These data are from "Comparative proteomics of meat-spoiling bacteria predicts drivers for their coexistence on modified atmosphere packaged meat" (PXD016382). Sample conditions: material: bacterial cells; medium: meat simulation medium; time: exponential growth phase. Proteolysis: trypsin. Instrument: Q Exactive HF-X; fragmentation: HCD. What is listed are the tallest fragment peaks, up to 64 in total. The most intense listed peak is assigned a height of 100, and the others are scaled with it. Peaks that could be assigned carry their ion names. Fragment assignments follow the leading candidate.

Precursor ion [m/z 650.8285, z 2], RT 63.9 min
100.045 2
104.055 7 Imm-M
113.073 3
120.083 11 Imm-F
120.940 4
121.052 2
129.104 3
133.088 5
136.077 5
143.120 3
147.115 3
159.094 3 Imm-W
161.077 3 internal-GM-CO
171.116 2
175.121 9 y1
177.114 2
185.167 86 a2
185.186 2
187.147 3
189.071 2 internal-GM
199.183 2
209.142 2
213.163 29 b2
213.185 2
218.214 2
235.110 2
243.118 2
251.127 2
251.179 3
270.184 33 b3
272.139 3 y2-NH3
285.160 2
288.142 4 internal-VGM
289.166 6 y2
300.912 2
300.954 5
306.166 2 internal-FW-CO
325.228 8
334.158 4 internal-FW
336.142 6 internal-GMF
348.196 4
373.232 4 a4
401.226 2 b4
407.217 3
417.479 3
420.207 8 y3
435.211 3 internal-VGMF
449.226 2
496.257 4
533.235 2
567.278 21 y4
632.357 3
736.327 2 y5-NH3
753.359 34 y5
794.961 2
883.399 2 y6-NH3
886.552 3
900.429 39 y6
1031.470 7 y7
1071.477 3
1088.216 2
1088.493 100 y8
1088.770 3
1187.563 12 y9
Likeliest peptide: IVGMFWFMNR
Posterior probability: 99%
Chemical formula: C62H89N15O12S2
Monoisotopic mass: 1299.6257 Da
Precursor error: +12.9 ppm
Matched intensity: 81%
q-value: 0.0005
Stretches of unproven order: none